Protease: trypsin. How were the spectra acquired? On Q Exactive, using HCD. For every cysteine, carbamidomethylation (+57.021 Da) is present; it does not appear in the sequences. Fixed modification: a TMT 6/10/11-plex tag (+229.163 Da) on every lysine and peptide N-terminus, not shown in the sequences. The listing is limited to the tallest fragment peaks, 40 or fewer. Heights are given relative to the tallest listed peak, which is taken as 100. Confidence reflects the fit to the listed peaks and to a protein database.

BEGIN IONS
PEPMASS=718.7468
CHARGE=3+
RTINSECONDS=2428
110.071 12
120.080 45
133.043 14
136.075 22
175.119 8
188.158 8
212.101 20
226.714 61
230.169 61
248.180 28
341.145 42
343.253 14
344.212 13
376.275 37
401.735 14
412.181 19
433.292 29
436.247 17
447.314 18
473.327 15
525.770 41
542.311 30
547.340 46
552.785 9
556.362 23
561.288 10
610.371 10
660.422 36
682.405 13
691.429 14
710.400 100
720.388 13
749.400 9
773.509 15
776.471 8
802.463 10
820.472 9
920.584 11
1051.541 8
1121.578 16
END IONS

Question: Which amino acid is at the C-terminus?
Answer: Lysine, K.

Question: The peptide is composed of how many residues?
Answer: Number of residues: 16.

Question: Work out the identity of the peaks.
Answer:
376.275  y1+
433.292  y2+
547.340  y3+
660.422  y4+
773.509  y5+
920.584  y6+
344.212  b1+
542.311  b3+
710.400  b5+
1121.578  b9+
682.405  a5+
212.101  int. PN
341.145  int. PNE
412.181  int. APNE
120.080  imm. F
230.169  whole tag

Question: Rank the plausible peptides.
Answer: NPTPAPNEALFLLNGK (confident, 99%)